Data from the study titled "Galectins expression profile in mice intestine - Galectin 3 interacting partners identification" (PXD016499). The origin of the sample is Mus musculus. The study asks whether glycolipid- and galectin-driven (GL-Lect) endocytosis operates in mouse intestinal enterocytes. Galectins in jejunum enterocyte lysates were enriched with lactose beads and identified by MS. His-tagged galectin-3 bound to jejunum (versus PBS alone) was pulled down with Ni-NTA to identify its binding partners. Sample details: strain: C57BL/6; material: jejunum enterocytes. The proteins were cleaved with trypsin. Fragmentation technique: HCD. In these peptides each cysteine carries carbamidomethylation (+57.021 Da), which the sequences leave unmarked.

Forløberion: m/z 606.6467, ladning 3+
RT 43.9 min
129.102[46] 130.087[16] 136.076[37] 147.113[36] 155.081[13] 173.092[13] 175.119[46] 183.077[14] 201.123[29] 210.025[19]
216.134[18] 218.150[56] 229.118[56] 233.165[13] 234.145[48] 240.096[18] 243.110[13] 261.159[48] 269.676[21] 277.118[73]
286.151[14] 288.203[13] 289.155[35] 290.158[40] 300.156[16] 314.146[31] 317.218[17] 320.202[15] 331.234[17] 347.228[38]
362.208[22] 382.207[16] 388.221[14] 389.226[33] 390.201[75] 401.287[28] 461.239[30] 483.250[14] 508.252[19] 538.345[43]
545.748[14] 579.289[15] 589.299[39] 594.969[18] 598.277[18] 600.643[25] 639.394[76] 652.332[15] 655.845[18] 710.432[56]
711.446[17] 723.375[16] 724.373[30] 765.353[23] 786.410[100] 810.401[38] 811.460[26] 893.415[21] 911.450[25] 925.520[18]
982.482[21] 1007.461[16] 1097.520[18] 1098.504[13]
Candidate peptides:
* (+42.01)-ASGLHAADQNTATHLIR [0.80]
Measured neutral mass: 1816.918 Da
Labelled peaks:
a2 173.092
y1 175.119
b2-H2O 183.077
b3-H2O 240.096
y4++ 269.676
y2 288.203
y5++ 320.202
y3 401.287
b5 508.252
y4 538.345
b11-H2O++ 545.748
b6 579.289
parent-H2O+++ 600.643
y5 639.394
y12++ 655.845
y6 710.432
y13++ 724.373
b8 765.353
b9 893.415
y8 925.520
b10 1007.461